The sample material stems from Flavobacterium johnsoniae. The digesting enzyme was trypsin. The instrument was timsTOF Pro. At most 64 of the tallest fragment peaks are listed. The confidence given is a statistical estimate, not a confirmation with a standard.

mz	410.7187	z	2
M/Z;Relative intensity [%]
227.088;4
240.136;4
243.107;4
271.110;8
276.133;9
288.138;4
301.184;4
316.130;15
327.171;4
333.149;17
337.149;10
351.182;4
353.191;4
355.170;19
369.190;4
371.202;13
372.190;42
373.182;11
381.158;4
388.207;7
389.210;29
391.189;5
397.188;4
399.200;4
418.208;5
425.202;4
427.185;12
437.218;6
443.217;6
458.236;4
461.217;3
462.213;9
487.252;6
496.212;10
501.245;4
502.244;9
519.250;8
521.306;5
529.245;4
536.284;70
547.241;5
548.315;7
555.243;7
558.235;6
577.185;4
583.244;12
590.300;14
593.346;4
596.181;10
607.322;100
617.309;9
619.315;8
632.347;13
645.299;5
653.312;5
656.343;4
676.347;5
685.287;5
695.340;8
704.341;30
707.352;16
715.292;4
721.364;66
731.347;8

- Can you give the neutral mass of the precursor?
  A neutral mass of 819.423 Da follows from (m/z − 1.00728) × 2.

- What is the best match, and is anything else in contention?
  1. VNAFQNK [0.95]

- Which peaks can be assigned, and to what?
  [(243.11, "int(QN)"), (276.13, "int(FQ)"), (371.20, "y3-H2O"), (372.19, "y3-NH3"), (389.21, "y3"), (461.22, "int(NAFQ)"), (519.25, "y4-NH3"), (536.28, "y4"), (590.30, "y5-NH3"), (607.32, "y5"), (704.34, "y6-NH3"), (721.36, "y6")]